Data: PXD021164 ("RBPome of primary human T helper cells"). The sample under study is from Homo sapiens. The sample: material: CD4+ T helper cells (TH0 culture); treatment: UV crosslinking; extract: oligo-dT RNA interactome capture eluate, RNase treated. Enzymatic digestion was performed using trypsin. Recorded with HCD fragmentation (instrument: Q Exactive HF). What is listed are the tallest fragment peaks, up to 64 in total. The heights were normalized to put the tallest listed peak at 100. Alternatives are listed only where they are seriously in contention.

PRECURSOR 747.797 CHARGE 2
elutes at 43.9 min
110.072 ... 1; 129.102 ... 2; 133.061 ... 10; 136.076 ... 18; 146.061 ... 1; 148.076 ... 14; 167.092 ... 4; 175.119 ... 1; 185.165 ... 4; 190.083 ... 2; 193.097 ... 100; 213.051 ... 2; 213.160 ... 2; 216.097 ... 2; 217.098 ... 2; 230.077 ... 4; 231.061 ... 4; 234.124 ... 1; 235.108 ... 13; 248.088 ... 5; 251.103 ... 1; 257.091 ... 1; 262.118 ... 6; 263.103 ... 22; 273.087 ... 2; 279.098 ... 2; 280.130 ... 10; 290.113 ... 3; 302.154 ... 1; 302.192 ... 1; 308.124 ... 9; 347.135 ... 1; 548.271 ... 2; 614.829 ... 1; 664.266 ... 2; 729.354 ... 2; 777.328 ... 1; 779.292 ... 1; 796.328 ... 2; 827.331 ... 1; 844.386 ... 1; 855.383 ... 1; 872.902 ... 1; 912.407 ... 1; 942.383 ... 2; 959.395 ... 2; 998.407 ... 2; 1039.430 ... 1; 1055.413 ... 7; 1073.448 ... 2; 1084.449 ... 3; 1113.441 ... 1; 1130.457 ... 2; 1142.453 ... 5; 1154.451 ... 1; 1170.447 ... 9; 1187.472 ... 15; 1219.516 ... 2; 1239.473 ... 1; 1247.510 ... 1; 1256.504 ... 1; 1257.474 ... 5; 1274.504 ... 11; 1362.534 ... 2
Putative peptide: (+57.02)-YSGGNYRDNYDN
Est. probability: 0.80
Observed mass: 1493.579 Da
Peak annotations: 133.06 y1, 248.09 y2, 796.33 y6, 959.40 y7, 1073.45 y8, 1130.46 y9, 1187.47 y10, 1274.50 y11, 308.12 b2, 855.38 b7, 1084.45 b9, 1247.51 b10, 1362.53 b11, 230.08 y2-H2O, 231.06 y2-NH3, 779.29 y6-NH3, 1055.41 y8-H2O, 1113.44 y9-NH3, 1170.45 y10-NH3, 1256.50 y11-H2O, 1257.47 y11-NH3, 290.11 b2-H2O, 347.14 b3-H2O, 193.10 a1, 280.13 a2, 1219.52 a10, 251.10 internal-YD-CO, 279.10 internal-YD, 136.08 imm Y